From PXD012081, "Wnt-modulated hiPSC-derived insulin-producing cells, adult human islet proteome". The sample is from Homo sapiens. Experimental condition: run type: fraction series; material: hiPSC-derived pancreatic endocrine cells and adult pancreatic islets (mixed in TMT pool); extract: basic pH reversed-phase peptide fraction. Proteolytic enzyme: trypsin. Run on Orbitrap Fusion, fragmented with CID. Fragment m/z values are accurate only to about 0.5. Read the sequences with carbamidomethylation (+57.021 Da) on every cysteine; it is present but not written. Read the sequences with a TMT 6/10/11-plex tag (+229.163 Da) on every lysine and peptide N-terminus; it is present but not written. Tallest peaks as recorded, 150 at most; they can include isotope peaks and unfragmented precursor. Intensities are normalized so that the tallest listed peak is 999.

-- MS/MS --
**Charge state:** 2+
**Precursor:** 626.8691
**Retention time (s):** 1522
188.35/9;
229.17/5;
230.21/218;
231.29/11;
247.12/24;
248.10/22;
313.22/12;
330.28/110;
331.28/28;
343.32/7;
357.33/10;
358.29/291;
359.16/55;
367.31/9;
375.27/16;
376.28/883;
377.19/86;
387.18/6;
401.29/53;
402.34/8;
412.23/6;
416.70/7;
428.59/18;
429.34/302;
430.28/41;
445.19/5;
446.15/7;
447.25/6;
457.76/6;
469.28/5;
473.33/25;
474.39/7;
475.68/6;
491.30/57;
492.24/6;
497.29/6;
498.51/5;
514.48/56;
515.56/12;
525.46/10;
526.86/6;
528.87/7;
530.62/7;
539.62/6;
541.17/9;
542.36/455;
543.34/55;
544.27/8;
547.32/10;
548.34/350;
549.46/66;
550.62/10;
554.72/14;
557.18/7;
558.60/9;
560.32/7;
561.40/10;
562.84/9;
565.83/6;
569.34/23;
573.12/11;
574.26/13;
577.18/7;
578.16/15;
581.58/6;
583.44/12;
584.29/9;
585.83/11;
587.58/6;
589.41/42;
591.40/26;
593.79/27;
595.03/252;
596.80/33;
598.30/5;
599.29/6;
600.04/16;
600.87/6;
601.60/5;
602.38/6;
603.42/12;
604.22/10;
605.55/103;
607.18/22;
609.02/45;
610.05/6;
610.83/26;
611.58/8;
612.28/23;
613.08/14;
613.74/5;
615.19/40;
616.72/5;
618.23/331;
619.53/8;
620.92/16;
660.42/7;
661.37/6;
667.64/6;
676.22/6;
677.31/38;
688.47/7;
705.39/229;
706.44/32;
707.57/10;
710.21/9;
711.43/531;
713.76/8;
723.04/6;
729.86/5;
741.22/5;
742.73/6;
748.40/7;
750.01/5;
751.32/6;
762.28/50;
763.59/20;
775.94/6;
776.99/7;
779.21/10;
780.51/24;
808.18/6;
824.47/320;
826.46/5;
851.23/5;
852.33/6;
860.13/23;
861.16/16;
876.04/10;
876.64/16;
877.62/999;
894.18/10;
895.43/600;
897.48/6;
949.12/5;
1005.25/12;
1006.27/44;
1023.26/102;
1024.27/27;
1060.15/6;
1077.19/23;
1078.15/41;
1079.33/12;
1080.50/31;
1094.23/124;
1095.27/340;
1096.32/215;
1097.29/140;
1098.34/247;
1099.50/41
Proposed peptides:
  QALYGDK (very high)
Chemical formula: C51[13C]8H95N11[15N]2O16
Explained intensity: 65%
Marked peaks: {"330.28": "a1", "358.29": "b1", "359.16": "b1 isotope", "376.28": "y1", "377.19": "y1 isotope", "401.29": "a2", "429.34": "b2", "430.28": "b2 isotope", "473.33": "y2-18", "474.39": "y2-18 isotope", "491.30": "y2", "492.24": "y2 isotope", "514.48": "a3", "542.36": "b3", "543.34": "b3 isotope", "548.34": "y3", "549.46": "y3 isotope", "618.23": "precursor-18^2", "705.39": "b4", "706.44": "b4 isotope", "711.43": "y4", "824.47": "y5", "877.62": "b6", "895.43": "y6"}